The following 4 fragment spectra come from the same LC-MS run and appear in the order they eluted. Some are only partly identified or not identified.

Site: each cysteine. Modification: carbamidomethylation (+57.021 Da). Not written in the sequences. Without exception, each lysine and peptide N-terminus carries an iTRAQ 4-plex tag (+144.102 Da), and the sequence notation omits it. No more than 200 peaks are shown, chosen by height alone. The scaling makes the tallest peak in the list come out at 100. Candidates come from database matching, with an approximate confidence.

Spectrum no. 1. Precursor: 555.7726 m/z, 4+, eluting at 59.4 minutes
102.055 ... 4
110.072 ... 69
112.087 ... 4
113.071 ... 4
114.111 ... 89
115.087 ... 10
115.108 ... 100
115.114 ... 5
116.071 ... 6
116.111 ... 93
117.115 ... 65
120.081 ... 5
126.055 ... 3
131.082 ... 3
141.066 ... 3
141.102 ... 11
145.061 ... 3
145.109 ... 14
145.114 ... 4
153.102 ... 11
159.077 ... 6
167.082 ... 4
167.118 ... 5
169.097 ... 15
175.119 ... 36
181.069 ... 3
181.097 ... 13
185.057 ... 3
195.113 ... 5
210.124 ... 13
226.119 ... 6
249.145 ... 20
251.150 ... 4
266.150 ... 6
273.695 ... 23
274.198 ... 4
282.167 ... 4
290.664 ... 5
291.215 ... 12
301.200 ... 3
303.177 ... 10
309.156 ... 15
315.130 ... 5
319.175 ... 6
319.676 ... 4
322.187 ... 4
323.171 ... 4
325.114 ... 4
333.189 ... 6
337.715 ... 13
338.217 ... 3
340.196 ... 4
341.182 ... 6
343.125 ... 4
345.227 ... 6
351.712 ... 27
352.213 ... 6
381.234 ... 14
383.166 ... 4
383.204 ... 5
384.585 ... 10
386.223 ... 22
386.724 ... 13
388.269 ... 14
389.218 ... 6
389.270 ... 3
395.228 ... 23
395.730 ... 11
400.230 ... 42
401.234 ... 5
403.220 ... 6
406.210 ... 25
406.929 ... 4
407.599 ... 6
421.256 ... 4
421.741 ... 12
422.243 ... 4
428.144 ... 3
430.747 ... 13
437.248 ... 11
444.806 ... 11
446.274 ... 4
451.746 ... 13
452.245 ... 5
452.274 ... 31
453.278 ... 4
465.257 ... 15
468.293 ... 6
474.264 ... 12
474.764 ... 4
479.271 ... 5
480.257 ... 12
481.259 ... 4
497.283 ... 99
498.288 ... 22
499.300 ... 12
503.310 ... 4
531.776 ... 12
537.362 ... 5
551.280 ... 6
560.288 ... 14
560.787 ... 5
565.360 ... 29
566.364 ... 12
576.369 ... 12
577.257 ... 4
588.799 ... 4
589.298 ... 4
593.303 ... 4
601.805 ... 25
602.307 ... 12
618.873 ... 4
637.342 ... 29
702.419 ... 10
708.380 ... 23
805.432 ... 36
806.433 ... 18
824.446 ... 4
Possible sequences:
* HVALHSASNGTPPAGT(+79.97)PPGAR as its M+1 isotope - fairly confident, 95%
Modifications: phosphorylation on T16
Assignments: y1 = 175.119 | y3 = 303.177 | y4 = 400.230 | y5 = 497.283 | y5 2+ = 249.145 | b1 = 282.167 | b2 = 381.234 | b3 = 452.274 | b4 = 565.360 | b5 = 702.419 | b5 2+ = 351.712 | b6 2+ = 395.228 | b7 2+ = 430.747 | b8 2+ = 474.264 | y4-NH3 = 383.204 | y5-NH3 = 480.257 | y6-H3PO4 2+ = 290.664 | y7-H3PO4 = 637.342 | y7-H3PO4 2+ = 319.175 | y8-H3PO4 = 708.380 | y9-H3PO4 = 805.432 | y9-H3PO4 2+ = 403.220 | y10-H3PO4 2+ = 451.746 | b6-H2O 2+ = 386.223 | b7-H2O 2+ = 421.741 | b8-H2O 2+ = 465.257 | b11-NH3 2+ = 601.805 | a4 = 537.362 | SA-CO internal = 131.082 | SA-H2O internal = 141.066 | PA-CO internal = 141.102 | SA internal = 159.077 | PP-CO internal = 167.118 | PA internal = 169.097 | PP internal = 195.113 | PAG internal = 226.119 | LH internal = 251.150 | PPA internal = 266.150 | ALH internal = 322.187 | PPAG internal = 323.171 | HSAS internal = 383.166 | VALH internal = 421.256 | imm(H) = 110.072 | imm(R-NH3) = 112.087 | tag ion = 145.109 | tag reporter = 114.111 | tag reporter = 115.108 | tag reporter = 115.114 | tag reporter = 116.111 | tag reporter = 117.115 | y7-H3PO4 2+ M+1 = 319.676 | b5 2+ M+1 = 352.213 | b6-H2O 2+ M+1 = 386.724 | b6 2+ M+1 = 395.730 | y4 M+1 = 401.234 | b7-H2O 2+ M+1 = 422.243 | y10-H3PO4 2+ M+1 = 452.245 | b3 M+1 = 453.278 | b8 2+ M+1 = 474.764 | y5-NH3 M+1 = 481.259 | y5 M+1 = 498.288 | b4 M+1 = 566.364 | b11-NH3 2+ M+1 = 602.307 | y9-H3PO4 M+1 = 806.433

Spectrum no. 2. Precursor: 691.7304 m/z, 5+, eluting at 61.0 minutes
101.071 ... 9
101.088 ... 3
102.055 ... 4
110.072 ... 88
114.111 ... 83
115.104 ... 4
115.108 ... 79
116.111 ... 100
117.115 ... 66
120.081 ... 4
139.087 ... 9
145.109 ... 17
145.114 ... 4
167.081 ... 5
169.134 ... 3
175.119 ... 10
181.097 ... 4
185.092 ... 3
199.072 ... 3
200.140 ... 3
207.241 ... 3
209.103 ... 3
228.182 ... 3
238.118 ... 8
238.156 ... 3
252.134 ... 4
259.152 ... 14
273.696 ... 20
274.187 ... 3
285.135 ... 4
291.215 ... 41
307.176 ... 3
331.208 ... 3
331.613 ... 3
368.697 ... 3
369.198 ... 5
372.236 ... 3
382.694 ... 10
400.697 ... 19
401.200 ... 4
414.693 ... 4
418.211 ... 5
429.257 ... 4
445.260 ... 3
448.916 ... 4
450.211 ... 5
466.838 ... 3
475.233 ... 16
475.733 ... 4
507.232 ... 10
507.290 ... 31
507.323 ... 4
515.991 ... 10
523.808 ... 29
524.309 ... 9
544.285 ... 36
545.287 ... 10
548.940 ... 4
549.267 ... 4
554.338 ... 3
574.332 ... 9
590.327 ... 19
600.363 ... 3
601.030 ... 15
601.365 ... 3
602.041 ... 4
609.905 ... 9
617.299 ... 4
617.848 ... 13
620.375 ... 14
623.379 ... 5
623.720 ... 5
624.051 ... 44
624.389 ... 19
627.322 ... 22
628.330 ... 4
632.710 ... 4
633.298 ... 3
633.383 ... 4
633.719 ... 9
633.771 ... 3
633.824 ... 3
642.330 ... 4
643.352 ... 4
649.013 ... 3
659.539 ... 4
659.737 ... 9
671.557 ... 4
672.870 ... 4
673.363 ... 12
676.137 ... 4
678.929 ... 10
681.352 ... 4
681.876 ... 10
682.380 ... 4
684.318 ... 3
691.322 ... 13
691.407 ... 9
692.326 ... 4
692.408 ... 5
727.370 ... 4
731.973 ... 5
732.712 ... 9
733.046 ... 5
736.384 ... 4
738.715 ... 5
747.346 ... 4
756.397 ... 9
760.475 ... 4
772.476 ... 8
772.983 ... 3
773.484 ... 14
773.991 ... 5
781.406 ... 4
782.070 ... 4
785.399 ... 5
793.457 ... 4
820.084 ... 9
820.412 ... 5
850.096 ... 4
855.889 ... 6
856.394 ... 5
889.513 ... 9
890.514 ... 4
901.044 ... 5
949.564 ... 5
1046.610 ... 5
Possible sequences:
* NLGDM(+15.99)HANFHNSQTEQTRRS(+79.97)PTALSEK as its M+1 isotope - tentative, 55%
* NLGDM(+15.99)HANFHNS(+79.97)QTEQTRRSPTALSEK as its M+1 isotope - doubtful, 15%
* NLGDM(+15.99)HANFHNSQTEQT(+79.97)RRSPTALSEK as its M+1 isotope - doubtful, 10%
* NLGDM(+15.99)HANFHNSQT(+79.97)EQTRRSPTALSEK as its M+1 isotope - doubtful, 5%
These differ only in where the modification sits.
Assignments (first sequence): y1 = 291.215 | y3 = 507.290 | y4 = 620.375 | y7 = 889.513 | y7 2+ = 445.260 | b1 = 259.152 | b2 = 372.236 | b3 = 429.257 | b4 = 544.285 | b6 2+ = 414.693 | b7 2+ = 450.211 | b8 2+ = 507.232 | y1-NH3 = 274.187 | b5-CH4SO = 627.322 | imm(Q) = 101.071 | imm(E) = 102.055 | imm(H) = 110.072 | imm(F) = 120.081 | tag ion = 145.109 | tag reporter = 114.111 | tag reporter = 115.104 | tag reporter = 115.108 | tag reporter = 116.111 | tag reporter = 117.115 | b4 M+1 = 545.287 | b5-CH4SO M+1 = 628.330 | y7 M+1 = 890.514

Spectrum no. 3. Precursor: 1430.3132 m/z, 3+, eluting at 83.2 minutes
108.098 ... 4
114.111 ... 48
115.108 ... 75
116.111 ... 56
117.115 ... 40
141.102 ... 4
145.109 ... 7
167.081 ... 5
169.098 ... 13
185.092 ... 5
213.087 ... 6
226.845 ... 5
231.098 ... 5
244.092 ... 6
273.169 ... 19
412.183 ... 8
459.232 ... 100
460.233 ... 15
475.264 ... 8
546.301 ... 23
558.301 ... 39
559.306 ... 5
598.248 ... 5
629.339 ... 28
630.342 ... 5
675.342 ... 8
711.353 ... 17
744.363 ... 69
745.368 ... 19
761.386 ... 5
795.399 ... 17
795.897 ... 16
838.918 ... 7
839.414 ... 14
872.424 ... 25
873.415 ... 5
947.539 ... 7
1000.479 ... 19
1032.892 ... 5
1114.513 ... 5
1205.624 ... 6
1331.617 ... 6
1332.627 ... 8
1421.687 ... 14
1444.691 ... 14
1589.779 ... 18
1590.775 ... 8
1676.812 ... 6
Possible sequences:
* QADVADQQTTELPAENGETENQSPASEEEKEAKS(+79.97)D as its M+1 isotope - confident, 99%
Modifications: phosphorylation on S34
Assignments: b1 = 273.169 | b3 = 459.232 | b4 = 558.301 | b5 = 629.339 | b6 = 744.363 | b7 = 872.424 | b8 = 1000.479 | b11 = 1331.617 | b12 = 1444.691 | y3-H3PO4 = 475.264 | y4-H3PO4 = 546.301 | y5-H3PO4 = 675.342 | y6-H3PO4 = 947.539 | y8-H3PO4 = 1205.624 | y10-H3PO4 = 1421.687 | y10-H3PO4 2+ = 711.353 | y12-H3PO4 = 1589.779 | y12-H3PO4 2+ = 795.399 | y13-H3PO4 = 1676.812 | y13-H3PO4 2+ = 838.918 | PA-CO internal = 141.102 | SP-H2O internal = 167.081 | PA internal = 169.098 | SP internal = 185.092 | TE-H2O internal = 213.087 | TE internal = 231.098 | DQ internal = 244.092 | PAEN internal = 412.183 | PAENGE internal = 598.248 | tag ion = 145.109 | tag reporter = 114.111 | tag reporter = 115.108 | tag reporter = 116.111 | tag reporter = 117.115 | b3 M+1 = 460.233 | b4 M+1 = 559.306 | b5 M+1 = 630.342 | b6 M+1 = 745.368 | y12-H3PO4 2+ M+1 = 795.897 | y13-H3PO4 2+ M+1 = 839.414 | b11 M+1 = 1332.627 | y12-H3PO4 M+1 = 1590.775

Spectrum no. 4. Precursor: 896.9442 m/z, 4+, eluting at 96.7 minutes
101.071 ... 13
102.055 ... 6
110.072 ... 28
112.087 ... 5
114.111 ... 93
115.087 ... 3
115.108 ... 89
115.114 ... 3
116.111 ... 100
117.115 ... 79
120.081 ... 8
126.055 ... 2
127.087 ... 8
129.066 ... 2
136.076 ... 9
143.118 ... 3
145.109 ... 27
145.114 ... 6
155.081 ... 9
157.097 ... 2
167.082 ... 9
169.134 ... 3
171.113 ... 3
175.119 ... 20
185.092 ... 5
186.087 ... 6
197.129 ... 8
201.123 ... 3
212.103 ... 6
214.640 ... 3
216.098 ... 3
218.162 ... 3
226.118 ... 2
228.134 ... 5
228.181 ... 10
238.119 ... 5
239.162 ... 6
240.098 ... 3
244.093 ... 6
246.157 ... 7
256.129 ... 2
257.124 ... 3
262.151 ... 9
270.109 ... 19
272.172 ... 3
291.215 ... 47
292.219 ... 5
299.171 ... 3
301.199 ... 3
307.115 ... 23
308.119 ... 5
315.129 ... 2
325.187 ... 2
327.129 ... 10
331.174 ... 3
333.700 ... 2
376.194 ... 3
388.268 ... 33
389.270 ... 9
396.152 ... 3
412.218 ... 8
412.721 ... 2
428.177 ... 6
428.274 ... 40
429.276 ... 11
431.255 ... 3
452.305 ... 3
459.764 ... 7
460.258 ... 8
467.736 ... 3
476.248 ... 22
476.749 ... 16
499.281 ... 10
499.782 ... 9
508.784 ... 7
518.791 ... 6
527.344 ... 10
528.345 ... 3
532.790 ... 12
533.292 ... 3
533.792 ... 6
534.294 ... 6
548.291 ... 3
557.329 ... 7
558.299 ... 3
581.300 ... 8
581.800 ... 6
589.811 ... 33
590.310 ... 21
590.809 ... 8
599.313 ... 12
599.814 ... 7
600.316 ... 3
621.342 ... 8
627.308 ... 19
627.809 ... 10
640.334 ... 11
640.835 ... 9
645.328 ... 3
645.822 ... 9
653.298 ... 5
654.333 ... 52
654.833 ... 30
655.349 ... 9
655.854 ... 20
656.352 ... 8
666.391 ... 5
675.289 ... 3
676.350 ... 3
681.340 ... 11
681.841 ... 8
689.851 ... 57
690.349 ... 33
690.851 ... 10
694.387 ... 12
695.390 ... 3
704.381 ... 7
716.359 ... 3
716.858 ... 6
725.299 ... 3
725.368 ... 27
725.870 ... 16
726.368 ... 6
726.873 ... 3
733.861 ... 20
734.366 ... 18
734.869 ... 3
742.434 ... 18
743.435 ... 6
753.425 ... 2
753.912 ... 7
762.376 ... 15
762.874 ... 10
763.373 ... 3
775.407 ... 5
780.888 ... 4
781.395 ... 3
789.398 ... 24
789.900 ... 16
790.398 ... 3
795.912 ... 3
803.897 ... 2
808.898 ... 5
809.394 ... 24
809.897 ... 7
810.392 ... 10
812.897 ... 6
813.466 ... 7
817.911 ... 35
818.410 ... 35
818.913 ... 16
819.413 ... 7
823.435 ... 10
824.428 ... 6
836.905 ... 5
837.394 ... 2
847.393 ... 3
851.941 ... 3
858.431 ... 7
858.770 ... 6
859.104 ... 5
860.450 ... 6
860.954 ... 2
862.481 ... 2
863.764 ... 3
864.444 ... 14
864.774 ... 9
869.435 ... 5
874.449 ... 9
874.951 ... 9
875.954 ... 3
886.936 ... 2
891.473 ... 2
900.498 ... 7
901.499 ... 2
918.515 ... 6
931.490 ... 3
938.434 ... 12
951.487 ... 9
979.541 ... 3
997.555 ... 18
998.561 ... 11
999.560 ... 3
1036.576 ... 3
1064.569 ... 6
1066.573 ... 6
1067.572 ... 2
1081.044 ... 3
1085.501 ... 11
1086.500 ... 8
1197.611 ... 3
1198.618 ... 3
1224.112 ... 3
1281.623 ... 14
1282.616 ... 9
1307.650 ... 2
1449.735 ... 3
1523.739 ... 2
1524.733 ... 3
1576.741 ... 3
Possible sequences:
* RQQHEQLNEAAQGILTGPGDMS(+79.97)PSASQVHK as its M+2 isotope - confident, 99%
Modifications: phosphorylation on S22
Assignments: y1 = 291.215 | y2 = 428.274 | y2 2+ = 214.640 | y3 = 527.344 | y5 = 742.434 | y6 = 813.466 | y7 = 900.498 | y8 = 997.555 | y8 2+ = 499.281 | b3 = 557.329 | b4 = 694.387 | b5 = 823.435 | b5 2+ = 412.218 | b6 = 951.487 | b6 2+ = 476.248 | b7 = 1064.569 | b7 2+ = 532.790 | b8 2+ = 589.811 | b9 = 1307.650 | b9 2+ = 654.333 | b10 2+ = 689.851 | b11 = 1449.735 | b11 2+ = 725.368 | b12 2+ = 789.398 | b13 2+ = 817.911 | b14 2+ = 874.449 | y8-H2O = 979.541 | y9-H3PO4 = 1066.573 | y10-H3PO4 = 1197.611 | y10-H3PO4 2+ = 599.313 | y13-H3PO4 2+ = 733.861 | y14-H3PO4 = 1523.739 | y14-H3PO4 2+ = 762.376 | y15-H3PO4 2+ = 812.897 | y16-H3PO4 2+ = 869.435 | b6-NH3 2+ = 467.736 | b8-NH3 2+ = 581.300 | b9-H2O 2+ = 645.328 | b9-NH3 2+ = 645.822 | b10-NH3 2+ = 681.340 | b11-H2O 2+ = 716.359 | b11-NH3 2+ = 716.858 | b12-NH3 2+ = 780.888 | b13-H2O 2+ = 808.898 | b13-NH3 2+ = 809.394 | a4 = 666.391 | a7 = 1036.576 | GP-CO internal = 127.087 | GI-CO internal = 143.118 | GP internal = 155.081 | PS-CO internal = 157.097 | PS-H2O internal = 167.082 | GI internal = 171.113 | PS internal = 185.092 | QG internal = 186.087 | GPG internal = 212.103 | SQ internal = 216.098 | LN internal = 228.134 | TGP-H2O internal = 238.119 | NE internal = 244.093 | TGP internal = 256.129 | QQ internal = 257.124 | PGD internal = 270.109 | QGI internal = 299.171 | NEA internal = 315.129 | GPGD internal = 327.129 | imm(Q) = 101.071 | imm(E) = 102.055 | imm(H) = 110.072 | imm(R-NH3) = 112.087 | tag ion = 145.109 | tag reporter = 114.111 | tag reporter = 115.108 | tag reporter = 115.114 | tag reporter = 116.111 | tag reporter = 117.115 | y1 M+1 = 292.219 | b5 2+ M+1 = 412.721 | y2 M+1 = 429.276 | b6 2+ M+1 = 476.749 | y8 2+ M+1 = 499.782 | y3 M+1 = 528.345 | b7 2+ M+1 = 533.292 | b7 2+ M+2 = 533.792 | b7 2+ M+3 = 534.294 | b8-NH3 2+ M+1 = 581.800 | b8 2+ M+1 = 590.310 | b8 2+ M+2 = 590.809 | y10-H3PO4 2+ M+1 = 599.814 | y10-H3PO4 2+ M+2 = 600.316 | b9 2+ M+1 = 654.833 | b10-NH3 2+ M+1 = 681.841 | b10 2+ M+1 = 690.349 | b10 2+ M+2 = 690.851 | b4 M+1 = 695.390 | b11 2+ M+1 = 725.870 | b11 2+ M+2 = 726.368 | b11 2+ M+3 = 726.873 | y13-H3PO4 2+ M+1 = 734.366 | y13-H3PO4 2+ M+2 = 734.869 | y5 M+1 = 743.435 | y14-H3PO4 2+ M+1 = 762.874 | y14-H3PO4 2+ M+2 = 763.373 | b12-NH3 2+ M+1 = 781.395 | b12 2+ M+1 = 789.900 | b12 2+ M+2 = 790.398 | b13-NH3 2+ M+1 = 809.897 | b13-NH3 2+ M+2 = 810.392 | b13 2+ M+1 = 818.410 | b13 2+ M+2 = 818.913 | b13 2+ M+3 = 819.413 | b14 2+ M+1 = 874.951 | y7 M+1 = 901.499 | y8 M+1 = 998.561 | y8 M+2 = 999.560 | y9-H3PO4 M+1 = 1067.572 | y10-H3PO4 M+1 = 1198.618 | y14-H3PO4 M+1 = 1524.733

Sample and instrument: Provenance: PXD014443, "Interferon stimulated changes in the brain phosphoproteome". Origin (species): Mus musculus. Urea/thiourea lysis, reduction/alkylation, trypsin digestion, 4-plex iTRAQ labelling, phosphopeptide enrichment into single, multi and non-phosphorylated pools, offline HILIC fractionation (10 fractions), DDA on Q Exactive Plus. Experimental condition: material: primary astrocytes; extract: singly phosphorylated peptides; fraction: 2. The sample was digested using trypsin.